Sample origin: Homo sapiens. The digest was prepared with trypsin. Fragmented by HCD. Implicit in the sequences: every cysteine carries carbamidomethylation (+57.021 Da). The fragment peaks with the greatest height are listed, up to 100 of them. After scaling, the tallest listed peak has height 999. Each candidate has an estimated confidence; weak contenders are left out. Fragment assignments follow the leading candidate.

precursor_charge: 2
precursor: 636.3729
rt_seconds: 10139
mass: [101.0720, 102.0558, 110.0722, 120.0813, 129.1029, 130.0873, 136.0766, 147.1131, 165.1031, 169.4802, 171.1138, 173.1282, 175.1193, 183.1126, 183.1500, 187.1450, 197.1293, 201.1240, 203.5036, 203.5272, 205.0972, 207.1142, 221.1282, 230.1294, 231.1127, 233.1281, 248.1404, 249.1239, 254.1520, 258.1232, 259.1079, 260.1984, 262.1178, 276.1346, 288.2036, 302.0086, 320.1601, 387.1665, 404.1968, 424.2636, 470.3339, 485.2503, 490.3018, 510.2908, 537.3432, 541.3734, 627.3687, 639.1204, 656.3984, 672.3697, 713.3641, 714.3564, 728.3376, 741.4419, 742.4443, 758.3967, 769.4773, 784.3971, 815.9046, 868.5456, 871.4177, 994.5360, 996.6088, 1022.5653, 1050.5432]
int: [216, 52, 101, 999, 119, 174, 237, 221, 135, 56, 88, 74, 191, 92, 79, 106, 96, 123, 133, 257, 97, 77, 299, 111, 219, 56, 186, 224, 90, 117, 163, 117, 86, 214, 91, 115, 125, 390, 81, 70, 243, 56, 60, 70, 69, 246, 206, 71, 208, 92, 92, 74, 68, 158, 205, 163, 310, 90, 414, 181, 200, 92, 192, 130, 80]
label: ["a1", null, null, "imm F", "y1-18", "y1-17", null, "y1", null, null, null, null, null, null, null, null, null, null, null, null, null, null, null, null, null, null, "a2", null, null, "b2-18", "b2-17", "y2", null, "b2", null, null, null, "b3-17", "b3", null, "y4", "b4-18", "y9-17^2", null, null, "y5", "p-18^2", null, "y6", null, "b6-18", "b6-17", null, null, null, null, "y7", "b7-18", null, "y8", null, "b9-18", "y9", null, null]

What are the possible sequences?
QFQVLDAPLLK [99%]

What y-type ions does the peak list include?
y1, y2, y4, y5, y6, y7, y8 and y9.